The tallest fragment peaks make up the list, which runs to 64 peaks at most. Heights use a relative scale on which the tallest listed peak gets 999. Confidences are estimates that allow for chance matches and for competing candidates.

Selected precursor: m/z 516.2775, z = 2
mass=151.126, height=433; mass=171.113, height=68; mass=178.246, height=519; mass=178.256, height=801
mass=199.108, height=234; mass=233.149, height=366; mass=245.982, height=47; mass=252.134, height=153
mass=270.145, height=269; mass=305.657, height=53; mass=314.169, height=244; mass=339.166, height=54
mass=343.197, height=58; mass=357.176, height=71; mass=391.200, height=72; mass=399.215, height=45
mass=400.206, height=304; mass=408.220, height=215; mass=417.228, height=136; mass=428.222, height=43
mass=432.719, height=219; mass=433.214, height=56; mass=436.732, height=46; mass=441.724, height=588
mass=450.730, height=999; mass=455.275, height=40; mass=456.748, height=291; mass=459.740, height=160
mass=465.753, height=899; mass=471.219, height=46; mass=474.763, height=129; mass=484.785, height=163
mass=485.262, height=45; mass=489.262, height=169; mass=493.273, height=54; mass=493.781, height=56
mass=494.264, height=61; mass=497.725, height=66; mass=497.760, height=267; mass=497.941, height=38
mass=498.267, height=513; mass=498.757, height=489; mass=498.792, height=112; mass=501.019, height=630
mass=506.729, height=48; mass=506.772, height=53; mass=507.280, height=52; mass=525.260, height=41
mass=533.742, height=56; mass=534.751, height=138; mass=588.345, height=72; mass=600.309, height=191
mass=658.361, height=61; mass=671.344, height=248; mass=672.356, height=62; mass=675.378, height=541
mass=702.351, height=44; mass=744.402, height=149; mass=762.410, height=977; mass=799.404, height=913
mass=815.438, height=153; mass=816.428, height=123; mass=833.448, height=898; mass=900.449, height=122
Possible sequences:
1) TPASSRAQTL (firm, 99%)
Formula: C42H74N14O16
Precursor error: -0.3 ppm
Bonds covered: 9 of 9
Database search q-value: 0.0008
Organism: Homo sapiens
Precursor neutral mass: 1030.540 Da
Stretches of unproven order: none
Peaks accounted for:
mass=151.126, height=433 [unassigned]; mass=171.113, height=68 [a(2)]; mass=178.246, height=519 [unassigned]; mass=178.256, height=801 [unassigned]
mass=199.108, height=234 [b(2)]; mass=233.149, height=366 [y(2)]; mass=245.982, height=47 [unassigned]; mass=252.134, height=153 [b(3)-H2O]
mass=270.145, height=269 [b(3)]; mass=305.657, height=53 [unassigned]; mass=314.169, height=244 [unassigned]; mass=339.166, height=54 [b(4)-H2O]
mass=343.197, height=58 [y(3)-H2O]; mass=357.176, height=71 [b(4)]; mass=391.200, height=72 [b(8)-H2O 2+]; mass=399.215, height=45 [unassigned]
mass=400.206, height=304 [b(8) 2+]; mass=408.220, height=215 [y(8)-H2O 2+]; mass=417.228, height=136 [y(8) 2+]; mass=428.222, height=43 [unassigned]
mass=432.719, height=219 [unassigned]; mass=433.214, height=56 [unassigned]; mass=436.732, height=46 [unassigned]; mass=441.724, height=588 [b(9)-H2O 2+]
mass=450.730, height=999 [b(9) 2+]; mass=455.275, height=40 [unassigned]; mass=456.748, height=291 [y(9)-H2O 2+]; mass=459.740, height=160 [unassigned]
mass=465.753, height=899 [y(9) 2+]; mass=471.219, height=46 [unassigned]; mass=474.763, height=129 [unassigned]; mass=484.785, height=163 [unassigned]
mass=485.262, height=45 [unassigned]; mass=489.262, height=169 [unassigned]; mass=493.273, height=54 [unassigned]; mass=493.781, height=56 [unassigned]
mass=494.264, height=61 [unassigned]; mass=497.725, height=66 [unassigned]; mass=497.760, height=267 [unassigned]; mass=497.941, height=38 [unassigned]
mass=498.267, height=513 [unassigned]; mass=498.757, height=489 [unassigned]; mass=498.792, height=112 [unassigned]; mass=501.019, height=630 [unassigned]
mass=506.729, height=48 [unassigned]; mass=506.772, height=53 [unassigned]; mass=507.280, height=52 [unassigned]; mass=525.260, height=41 [unassigned]
mass=533.742, height=56 [unassigned]; mass=534.751, height=138 [unassigned]; mass=588.345, height=72 [y(5)]; mass=600.309, height=191 [b(6)]
mass=658.361, height=61 [unassigned]; mass=671.344, height=248 [b(7)]; mass=672.356, height=62 [unassigned]; mass=675.378, height=541 [y(6)]
mass=702.351, height=44 [unassigned]; mass=744.402, height=149 [y(7)-H2O]; mass=762.410, height=977 [y(7)]; mass=799.404, height=913 [b(8)]
mass=815.438, height=153 [y(8)-H2O]; mass=816.428, height=123 [unassigned]; mass=833.448, height=898 [y(8)]; mass=900.449, height=122 [b(9)]

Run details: organism=Homo sapiens. The sample: strain: JY cell line. Protease treatment was omitted before the peptides were measured. Fragmentation used: CID.